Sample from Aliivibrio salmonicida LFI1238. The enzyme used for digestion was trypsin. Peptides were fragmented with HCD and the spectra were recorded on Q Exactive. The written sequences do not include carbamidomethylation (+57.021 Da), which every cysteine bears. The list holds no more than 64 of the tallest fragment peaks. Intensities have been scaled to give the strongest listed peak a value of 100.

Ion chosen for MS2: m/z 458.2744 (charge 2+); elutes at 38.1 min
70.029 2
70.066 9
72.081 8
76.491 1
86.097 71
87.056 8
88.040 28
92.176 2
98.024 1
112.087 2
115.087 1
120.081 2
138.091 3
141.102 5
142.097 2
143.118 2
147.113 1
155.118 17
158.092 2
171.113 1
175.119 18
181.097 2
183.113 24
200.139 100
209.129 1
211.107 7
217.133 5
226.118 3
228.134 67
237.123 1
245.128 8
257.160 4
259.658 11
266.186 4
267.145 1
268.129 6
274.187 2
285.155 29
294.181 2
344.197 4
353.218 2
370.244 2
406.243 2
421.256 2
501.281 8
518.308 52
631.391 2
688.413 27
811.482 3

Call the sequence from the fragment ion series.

At charge 2+, a precursor m/z of 458.2744 gives a neutral mass of 914.534 Da.

The y ladder begins at 19.018 (water plus a proton) and is read from the C-terminus:
y1 175.119: +156.101 = R
y2 274.187: +99.068 = V
y3 421.256: +147.069 = F
y4 518.308: +97.052 = P
y5 631.391: +113.083 = L/I
y6 688.413: +57.022 = G
The last y ion falls 227.13 short of MH+, which corresponds to a mass that would fit A + R, or L/I + N, or Q + V

b ladder, read from the N-terminal end, beginning with a proton (1.007):
b2 228.134: +227.127 = a mass that would fit A + R, or L/I + N, or Q + V
b3 285.155: +57.021 = G

So far the sequence reads <gap 227.127>GLPFVR, with masses in place of the unread parts. Leu and Ile weigh the same, so both are written L.

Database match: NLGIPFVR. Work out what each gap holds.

The gap of 227.127 is NL, calculated 227.127.
The peptide's calculated mass is 914.534 Da.

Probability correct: 0.99
Fragment assignments:
70.066,immonium P
72.081,immonium V
86.097,immonium L/I
87.056,a(1)
112.087,immonium R-NH3
120.081,immonium F
143.118,int. LG-CO
158.092,y(1)-NH3
171.113,int. LG
175.119,y(1)
200.139,a(2)
211.107,b(2)-NH3
217.133,int. PF-CO
228.134,b(2)
245.128,int. PF
257.160,a(3)
259.658,y(4)²⁺
267.145,b(3)-H2O
268.129,b(3)-NH3
274.187,y(2)
285.155,b(3)
344.197,int. PFV
421.256,y(3)
501.281,y(4)-NH3
518.308,y(4)
631.391,y(5)
688.413,y(6)